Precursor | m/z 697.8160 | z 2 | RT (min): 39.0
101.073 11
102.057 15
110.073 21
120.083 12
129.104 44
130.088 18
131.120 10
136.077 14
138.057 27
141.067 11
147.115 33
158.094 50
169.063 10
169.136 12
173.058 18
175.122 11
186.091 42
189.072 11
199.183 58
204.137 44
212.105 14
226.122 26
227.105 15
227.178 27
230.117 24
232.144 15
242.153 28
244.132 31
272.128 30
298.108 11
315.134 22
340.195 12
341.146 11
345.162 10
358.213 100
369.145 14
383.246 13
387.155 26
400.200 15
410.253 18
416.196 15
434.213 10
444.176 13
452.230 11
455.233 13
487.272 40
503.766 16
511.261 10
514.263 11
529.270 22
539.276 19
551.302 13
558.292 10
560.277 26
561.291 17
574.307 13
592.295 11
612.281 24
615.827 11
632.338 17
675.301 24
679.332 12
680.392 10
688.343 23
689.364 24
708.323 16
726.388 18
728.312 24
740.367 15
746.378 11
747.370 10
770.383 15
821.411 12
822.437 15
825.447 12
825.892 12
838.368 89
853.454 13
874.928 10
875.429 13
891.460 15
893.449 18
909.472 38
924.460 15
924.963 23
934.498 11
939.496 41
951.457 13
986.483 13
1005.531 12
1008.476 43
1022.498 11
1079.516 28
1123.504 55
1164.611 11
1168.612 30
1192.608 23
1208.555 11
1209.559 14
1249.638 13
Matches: {"N(deam)GVDGIYDSDPNK": 0.98}
Modified residues: deamidation on N1
Calculated monoisotopic mass: 1393.5998 Da
Precursor error: +12.7 ppm
Share of listed intensity explained: 29%
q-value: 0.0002
Order not shown by the fragments: N1-G2, S9-D10, P11-N12
Peak labels: 129.10 = y1-18 | 130.09 = y1-17 | 136.08 = imm Y | 147.12 = y1 | 173.06 = b2 | 244.13 = a3 | 272.13 = b3 | 358.21 = y3 | 369.15 = b4-18 | 387.16 = b4 | 444.18 = b5 | 455.23 = y4-18 | 560.28 = y5 | 675.30 = y6 | 838.37 = y7 | 951.46 = y8 | 1008.48 = y9 | 1123.50 = y10

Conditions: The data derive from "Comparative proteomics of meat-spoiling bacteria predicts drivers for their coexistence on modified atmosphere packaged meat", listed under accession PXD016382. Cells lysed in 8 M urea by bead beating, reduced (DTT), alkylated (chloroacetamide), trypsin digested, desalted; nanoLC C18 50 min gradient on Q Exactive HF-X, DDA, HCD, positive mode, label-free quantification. Protease: trypsin. Instrument = Q Exactive HF-X; fragmentation = HCD.